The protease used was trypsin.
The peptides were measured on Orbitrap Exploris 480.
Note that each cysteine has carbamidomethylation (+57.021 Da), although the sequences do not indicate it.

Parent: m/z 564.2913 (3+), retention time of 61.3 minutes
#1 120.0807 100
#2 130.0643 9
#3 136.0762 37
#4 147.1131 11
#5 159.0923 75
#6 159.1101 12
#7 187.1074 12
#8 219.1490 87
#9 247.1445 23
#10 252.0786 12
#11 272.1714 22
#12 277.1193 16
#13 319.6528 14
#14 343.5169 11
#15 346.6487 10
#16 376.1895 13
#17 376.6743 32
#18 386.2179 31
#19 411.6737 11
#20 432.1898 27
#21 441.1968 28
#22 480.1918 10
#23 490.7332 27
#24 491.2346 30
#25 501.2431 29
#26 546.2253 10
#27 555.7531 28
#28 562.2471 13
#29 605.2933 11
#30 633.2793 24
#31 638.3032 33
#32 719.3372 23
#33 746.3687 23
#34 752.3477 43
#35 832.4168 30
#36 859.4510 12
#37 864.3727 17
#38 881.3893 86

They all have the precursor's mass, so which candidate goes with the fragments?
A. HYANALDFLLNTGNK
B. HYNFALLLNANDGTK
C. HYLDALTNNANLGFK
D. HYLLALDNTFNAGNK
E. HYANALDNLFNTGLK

B, peptide HYNFALLLNANDGTK. Per candidate, the matched b and y ions number 1 for A, 8 for B, 1 for C, 3 for D and 2 for E.

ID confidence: 0.99
Ion assignments: 120.0807 is imm. F, 136.0762 is imm. Y, 832.4168 is y8, 633.2793 is b5, 719.3372 is y7, 746.3687 is b6, 562.2471 is b4, 859.4510 is b7, 605.2933 is y6, 147.1131 is y1